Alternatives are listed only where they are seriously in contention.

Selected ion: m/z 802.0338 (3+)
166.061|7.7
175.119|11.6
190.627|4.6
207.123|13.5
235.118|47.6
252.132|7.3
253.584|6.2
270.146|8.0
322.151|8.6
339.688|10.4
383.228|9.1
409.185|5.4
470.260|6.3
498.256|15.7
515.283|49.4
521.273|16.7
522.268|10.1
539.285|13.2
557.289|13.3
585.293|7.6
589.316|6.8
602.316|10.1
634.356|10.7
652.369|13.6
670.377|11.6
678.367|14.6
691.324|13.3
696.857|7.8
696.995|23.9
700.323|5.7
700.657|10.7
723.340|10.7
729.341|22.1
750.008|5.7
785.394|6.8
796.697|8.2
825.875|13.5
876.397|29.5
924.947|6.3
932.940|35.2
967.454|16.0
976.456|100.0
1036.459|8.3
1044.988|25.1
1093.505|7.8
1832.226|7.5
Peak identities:
* 175.119 = y1 +R
* 522.268 = y4 +PYS
* 678.367 = y5 +R
* 339.688 = y5(2+)
* 825.875 = y13(2+)
* 876.397 = y14(2+) +T
* 932.940 = y15(2+) +L
* 976.456 = y16(2+) +S
* 1044.988 = y17(2+) +H
* 696.995 = y17(3+)
* 1093.505 = y18(2+) +P
* 729.341 = y18(3+)
* 967.454 = y16-18(2+)
* 207.123 = int(PH-28)
* 235.118 = int(PH)
* 322.151 = int(SPH)
* 409.185 = int(SPHS)
Peptide matches:
- MSPHSLTC[+57.0215]VTSSHWDRPYSR (0.90)
Error: -2.2 ppm
Share of listed intensity explained: 56%
Bonds covered: 9 of 19

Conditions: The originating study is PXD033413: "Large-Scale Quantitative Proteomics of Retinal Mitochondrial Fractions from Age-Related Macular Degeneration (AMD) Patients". Organism: Homo sapiens. Conditions of this sample: material: retinal pigment epithelium, organelle-enriched fraction; clinical group: no AMD (Minnesota Grading System stage 1). The digest was prepared with trypsin. Recorded on Orbitrap Fusion Lumos.